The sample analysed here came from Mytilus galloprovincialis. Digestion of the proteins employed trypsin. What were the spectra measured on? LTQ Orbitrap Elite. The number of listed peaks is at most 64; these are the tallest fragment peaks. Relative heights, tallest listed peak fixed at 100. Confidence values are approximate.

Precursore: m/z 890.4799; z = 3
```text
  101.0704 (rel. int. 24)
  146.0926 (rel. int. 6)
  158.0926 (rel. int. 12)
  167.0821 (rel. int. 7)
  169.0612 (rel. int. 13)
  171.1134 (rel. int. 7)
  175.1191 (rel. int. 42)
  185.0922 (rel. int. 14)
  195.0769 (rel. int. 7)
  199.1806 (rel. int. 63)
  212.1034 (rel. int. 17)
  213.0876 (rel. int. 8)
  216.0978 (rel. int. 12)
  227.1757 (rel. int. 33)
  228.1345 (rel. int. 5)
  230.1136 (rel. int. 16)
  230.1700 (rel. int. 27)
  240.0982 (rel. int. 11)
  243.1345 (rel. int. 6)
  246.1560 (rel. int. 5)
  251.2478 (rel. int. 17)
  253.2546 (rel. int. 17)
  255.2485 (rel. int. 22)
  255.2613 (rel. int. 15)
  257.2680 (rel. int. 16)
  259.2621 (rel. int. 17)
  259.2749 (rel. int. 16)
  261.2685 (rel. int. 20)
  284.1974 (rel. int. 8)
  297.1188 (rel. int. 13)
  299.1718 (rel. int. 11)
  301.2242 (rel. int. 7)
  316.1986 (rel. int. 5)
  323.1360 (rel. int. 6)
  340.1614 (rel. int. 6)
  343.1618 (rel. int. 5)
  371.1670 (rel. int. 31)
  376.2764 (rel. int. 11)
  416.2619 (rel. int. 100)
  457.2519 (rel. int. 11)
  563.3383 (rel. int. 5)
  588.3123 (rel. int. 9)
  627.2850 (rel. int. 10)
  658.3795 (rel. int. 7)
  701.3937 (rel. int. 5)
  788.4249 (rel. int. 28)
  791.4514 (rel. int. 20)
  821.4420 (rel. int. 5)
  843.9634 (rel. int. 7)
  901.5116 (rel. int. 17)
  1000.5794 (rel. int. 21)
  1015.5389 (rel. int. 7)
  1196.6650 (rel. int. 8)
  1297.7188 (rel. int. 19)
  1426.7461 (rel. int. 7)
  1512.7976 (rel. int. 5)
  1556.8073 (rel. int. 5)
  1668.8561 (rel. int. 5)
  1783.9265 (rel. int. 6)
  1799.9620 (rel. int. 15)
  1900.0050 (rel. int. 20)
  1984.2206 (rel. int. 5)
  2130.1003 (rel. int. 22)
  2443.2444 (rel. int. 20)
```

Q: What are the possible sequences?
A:
* ILGQQTQTNLEETGRVLSIGDGIAR (99%)

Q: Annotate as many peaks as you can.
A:
- y4, 416.2619
- a2, 199.1806
- y1, 175.1191
- b2, 227.1757
- y8, 788.4249
- immonium Q, 101.0704
- y20, 2130.1003
- y10, 1000.5794
- y23, 2443.2444
- y13-NH3, 1297.7188
- QT-H2O internal, 212.1034
- y9, 901.5116
- QT internal, 230.1136
- y17, 1799.9620
- TN internal, 216.0978
- y1-NH3, 158.0926
- LGQ internal, 299.1718
- y6, 588.3123
- b3, 284.1974
- y12-NH3, 1196.6650
- LG internal, 171.1134
- LE internal, 243.1345
- NL internal, 228.1345
- y2, 246.1560
- IGDG internal, 343.1618
- y7, 701.3937

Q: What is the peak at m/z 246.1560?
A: The identity of the m/z 246.1560 peak is y2: the last 2 residues (AR), charge 1+.

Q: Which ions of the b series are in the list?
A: b2 and b3.

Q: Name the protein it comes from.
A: ATP synthase subunit alpha (MGAL_10B056553, A0A8B6CRC1), residues 57 to 81.